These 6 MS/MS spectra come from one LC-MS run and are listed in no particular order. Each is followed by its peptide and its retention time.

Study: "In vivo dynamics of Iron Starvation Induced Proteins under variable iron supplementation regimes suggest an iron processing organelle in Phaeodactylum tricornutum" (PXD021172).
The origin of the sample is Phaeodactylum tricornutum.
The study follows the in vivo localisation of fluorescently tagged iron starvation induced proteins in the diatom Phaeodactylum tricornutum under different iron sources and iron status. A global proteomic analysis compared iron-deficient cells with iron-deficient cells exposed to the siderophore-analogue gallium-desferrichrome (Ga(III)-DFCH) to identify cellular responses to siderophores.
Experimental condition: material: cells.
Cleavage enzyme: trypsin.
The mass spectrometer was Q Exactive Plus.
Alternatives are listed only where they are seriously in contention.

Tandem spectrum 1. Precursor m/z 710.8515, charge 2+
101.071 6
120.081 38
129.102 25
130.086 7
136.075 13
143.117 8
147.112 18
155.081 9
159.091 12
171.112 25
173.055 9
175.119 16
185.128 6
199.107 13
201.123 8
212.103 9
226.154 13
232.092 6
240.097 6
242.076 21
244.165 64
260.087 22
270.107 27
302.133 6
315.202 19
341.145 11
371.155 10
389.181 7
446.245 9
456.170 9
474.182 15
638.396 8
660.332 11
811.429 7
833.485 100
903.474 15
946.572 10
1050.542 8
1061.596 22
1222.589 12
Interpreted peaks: 147.112: y1, 244.165: y2, 315.202: y3, 446.245: y4, 903.474: y8, 1050.542: y9, 1222.589: y11, 199.107: b2, 371.155: b4, 129.102: y1-H2O, 130.086: y1-NH3, 226.154: y2-H2O, 171.112: a2, 270.107: PGD internal, 120.081: immonium F, 159.091: immonium W
Proposed peptide: TPGDFGWTLMAPK, 99%
Probable second peptide in the scan: DGSVDIPVSLVYR (2+), giving 173.055: b2, 175.119: y1, 260.087: b3, 474.182: b5, 833.485: y7, 946.572: y8, 1061.596: y9
Eluted at 63.9 min

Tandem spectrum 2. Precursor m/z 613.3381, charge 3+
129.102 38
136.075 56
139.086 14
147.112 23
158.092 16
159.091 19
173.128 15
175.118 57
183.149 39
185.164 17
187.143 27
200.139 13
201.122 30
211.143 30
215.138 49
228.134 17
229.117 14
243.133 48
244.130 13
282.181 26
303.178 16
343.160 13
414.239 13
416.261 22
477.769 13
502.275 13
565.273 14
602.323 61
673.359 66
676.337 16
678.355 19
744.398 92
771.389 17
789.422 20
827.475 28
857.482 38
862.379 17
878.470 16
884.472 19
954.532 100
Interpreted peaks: 175.118: y1, 303.178: y2, 416.261: y3, 602.323: y5, 673.359: y6, 744.398: y7, 857.482: y8, 954.532: y9, 477.769: y9++, 243.133: b2, 771.389: b7, 884.472: b8, 158.092: y1-NH3, 215.138: a2, 173.128: SL-CO internal, 183.149: LP-CO internal, 200.139: NL-CO internal, 201.122: SL internal, 211.143: LP internal, 228.134: NL internal, 229.117: EV internal, 282.181: PLA internal, 343.160: LDN internal
Proposed peptide: LEVSLDNLPLAAGEIQR, 99%
Probable second peptide in the scan: WRDQEFVSIIDQFR (3+), giving 565.273: y4, 678.355: y5, 862.379: b6, 878.470: y7
Eluted at 67.8 min

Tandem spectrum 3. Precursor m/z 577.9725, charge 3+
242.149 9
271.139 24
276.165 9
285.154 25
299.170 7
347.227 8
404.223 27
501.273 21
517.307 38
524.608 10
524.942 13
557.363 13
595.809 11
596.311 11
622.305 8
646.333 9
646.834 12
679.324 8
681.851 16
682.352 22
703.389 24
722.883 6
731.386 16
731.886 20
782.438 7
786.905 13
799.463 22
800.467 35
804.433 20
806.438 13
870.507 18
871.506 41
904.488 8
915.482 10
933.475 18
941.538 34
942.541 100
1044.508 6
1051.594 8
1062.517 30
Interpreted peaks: 276.165: y2, 404.223: y3, 517.307: y4, 703.389: y5, 804.433: y6, 933.475: y7, 1062.517: y8, 595.809: y9++, 646.333: y10++, 681.851: y11++, 731.386: y12++, 271.139: b3, 1044.508: y8-H2O, 786.905: y13-NH3++, 299.170: AQV internal, 596.311: y9++ iso1, 646.834: y10++ iso1, 682.352: y11++ iso1, 731.886: y12++ iso1
Proposed peptide: AAQVATKEETWLQTR, 99%
Eluted at 31.3 min

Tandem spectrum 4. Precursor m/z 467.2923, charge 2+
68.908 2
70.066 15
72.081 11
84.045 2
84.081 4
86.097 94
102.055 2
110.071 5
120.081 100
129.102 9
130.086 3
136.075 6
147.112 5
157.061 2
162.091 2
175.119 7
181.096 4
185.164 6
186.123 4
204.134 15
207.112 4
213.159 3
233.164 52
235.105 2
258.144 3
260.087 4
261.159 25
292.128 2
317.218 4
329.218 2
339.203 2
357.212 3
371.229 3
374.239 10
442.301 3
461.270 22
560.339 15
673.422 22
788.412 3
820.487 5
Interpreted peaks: 147.112: y1, 204.134: y2, 261.159: y3, 374.239: y4, 820.487: y8, 560.339: b5, 673.422: b6, 129.102: y1-H2O, 130.086: y1-NH3, 186.123: y2-H2O, 357.212: y4-NH3, 185.164: VI-CO internal, 207.112: SF-CO internal, 213.159: VI internal, 235.105: SF internal, 72.081: immonium V, 84.081: immonium K-NH3, 86.097: immonium L/I, 120.081: immonium F
Proposed peptide: LSFVILGGK, 95%
Eluted at 54.1 min

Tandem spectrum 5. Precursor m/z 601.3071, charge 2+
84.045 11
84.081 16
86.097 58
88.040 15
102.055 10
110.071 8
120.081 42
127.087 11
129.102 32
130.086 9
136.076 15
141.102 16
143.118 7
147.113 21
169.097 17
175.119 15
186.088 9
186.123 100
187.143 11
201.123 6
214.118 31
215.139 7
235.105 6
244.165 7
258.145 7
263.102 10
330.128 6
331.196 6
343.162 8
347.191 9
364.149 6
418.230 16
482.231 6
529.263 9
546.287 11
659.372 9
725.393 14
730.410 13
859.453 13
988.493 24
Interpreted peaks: 147.113: y1, 347.191: y3, 418.230: y4, 546.287: y5, 659.372: y6, 730.410: y7, 859.453: y8, 988.493: y9, 214.118: b2, 343.162: b3, 129.102: y1-H2O, 130.086: y1-NH3, 258.145: y2-H2O, 529.263: y5-NH3, 186.123: a2, 330.128: EEA internal, 84.045: immonium E-H2O, 84.081: immonium K-NH3, 86.097: immonium L/I, 102.055: immonium E
Proposed peptide: NVEEAIQAAEK, 99%
Eluted at 34.0 min

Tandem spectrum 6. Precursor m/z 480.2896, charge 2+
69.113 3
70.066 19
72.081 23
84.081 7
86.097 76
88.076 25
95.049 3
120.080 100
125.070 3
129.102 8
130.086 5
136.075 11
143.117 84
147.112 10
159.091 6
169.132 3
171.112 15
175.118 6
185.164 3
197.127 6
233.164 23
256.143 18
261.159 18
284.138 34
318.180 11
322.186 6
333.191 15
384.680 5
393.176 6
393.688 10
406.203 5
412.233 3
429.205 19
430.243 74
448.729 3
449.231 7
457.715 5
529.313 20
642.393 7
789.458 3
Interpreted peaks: 147.112: y1, 333.191: y2, 430.243: y3, 529.313: y4, 642.393: y5, 789.458: y6, 171.112: b2, 318.180: b3, 129.102: y1-H2O, 130.086: y1-NH3, 412.233: y3-H2O, 143.117: a2, 169.132: VP-CO internal, 197.127: VP internal, 233.164: LF-CO internal, 256.143: PW-CO internal, 261.159: LF internal, 284.138: PW internal, 70.066: immonium P, 72.081: immonium V, 84.081: immonium K-NH3, 86.097: immonium L/I, 120.080: immonium F, 159.091: immonium W
Proposed peptide: GLFLVPWK, 99%
Eluted at 66.7 min